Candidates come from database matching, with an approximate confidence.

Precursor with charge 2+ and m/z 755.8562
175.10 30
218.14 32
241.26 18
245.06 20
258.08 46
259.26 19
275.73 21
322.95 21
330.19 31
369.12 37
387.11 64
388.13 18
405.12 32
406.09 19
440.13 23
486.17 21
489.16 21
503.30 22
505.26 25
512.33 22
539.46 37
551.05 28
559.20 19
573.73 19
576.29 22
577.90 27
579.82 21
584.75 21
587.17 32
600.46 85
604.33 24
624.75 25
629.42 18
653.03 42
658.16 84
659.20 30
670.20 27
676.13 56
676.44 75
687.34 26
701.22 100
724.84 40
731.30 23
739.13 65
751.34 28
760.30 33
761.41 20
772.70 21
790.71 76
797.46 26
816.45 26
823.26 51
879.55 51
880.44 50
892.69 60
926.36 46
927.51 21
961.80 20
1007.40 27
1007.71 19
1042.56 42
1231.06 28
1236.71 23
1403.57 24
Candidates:
1. SSTEVQQM(+15.99)VTDAAK, 99%
Elemental formula: C60H103N17O26S | Share of listed intensity explained: 22% | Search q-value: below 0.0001 | Taxon: Trichodesmium erythraeum | Neutral mass: 1509.698 Da
Fragment matches: 175.10 b2 | 218.14 y2 | 258.08 b3-H2O | 387.11 b4-H2O | 388.13 b4-H2O 13C | 405.12 b4 | 440.13 y8++ | 486.17 b5-H2O | 505.26 y5 | 604.33 y6 | 751.34 y7 | 760.30 b7 | 761.41 b7 13C | 879.55 y8 | 1007.40 y9

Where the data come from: The sample comes from Trichodesmium erythraeum IMS101. Sample conditions: strain: IMS101. Digested with trypsin. The peptides were measured on Orbitrap Fusion. Expect fragment mass errors of up to 0.5 m/z.